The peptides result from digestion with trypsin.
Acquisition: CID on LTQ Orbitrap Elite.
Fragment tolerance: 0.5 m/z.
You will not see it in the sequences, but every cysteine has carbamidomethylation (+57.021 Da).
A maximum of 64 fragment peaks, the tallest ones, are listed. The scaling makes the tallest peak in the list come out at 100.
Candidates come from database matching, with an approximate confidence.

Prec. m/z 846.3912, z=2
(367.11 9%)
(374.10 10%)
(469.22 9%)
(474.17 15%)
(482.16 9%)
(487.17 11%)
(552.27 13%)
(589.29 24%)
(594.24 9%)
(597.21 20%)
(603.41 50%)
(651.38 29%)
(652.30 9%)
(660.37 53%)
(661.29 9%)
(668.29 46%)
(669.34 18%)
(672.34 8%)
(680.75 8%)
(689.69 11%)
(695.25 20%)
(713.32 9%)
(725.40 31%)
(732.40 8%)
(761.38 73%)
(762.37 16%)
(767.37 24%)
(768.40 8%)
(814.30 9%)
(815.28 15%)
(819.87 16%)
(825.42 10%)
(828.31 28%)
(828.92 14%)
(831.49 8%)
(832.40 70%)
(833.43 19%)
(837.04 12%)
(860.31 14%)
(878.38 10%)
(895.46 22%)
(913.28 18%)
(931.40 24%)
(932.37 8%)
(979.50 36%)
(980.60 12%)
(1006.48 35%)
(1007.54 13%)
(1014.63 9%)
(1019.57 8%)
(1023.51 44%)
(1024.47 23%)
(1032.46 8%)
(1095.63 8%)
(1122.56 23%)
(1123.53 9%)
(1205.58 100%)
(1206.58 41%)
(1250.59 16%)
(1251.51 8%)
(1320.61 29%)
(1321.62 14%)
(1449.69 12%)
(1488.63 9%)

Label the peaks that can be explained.
y4+ 474.17, y5+ +D 589.29, y6+ +A 660.37, y7+ +T 761.38, y8+ +A 832.40, y9+ +F 979.50, y11+ +PE 1205.58, y11++ 603.41, y12+ +D 1320.61, y13+ +E 1449.69, y13++ 725.40, b4+ 487.17, b6+ +PE 713.32, b7+ +F 860.31, b8+ +A 931.40, b9+ +T 1032.46, b4-H2O+ 469.22, b6-H2O+ 695.25, y6+ 13C 661.29, y7+ 13C 762.37, y8+ 13C 833.43, b8+ 13C 932.37, y9+ 13C 980.60, y11+ 13C 1206.58, y12+ 13C 1321.62

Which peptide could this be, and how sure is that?
1) ELEDPEFATADALDR [99%]

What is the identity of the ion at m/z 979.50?
The m/z 979.50 peak is y9+, meaning the last 9 residues (FATADALDR), charge 1+.

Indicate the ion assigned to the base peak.
m/z 1205.58 represents y11+, namely the last 11 residues (PEFATADALDR), charge 1+.

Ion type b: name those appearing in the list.
b4, b6, b7, b8 and b9.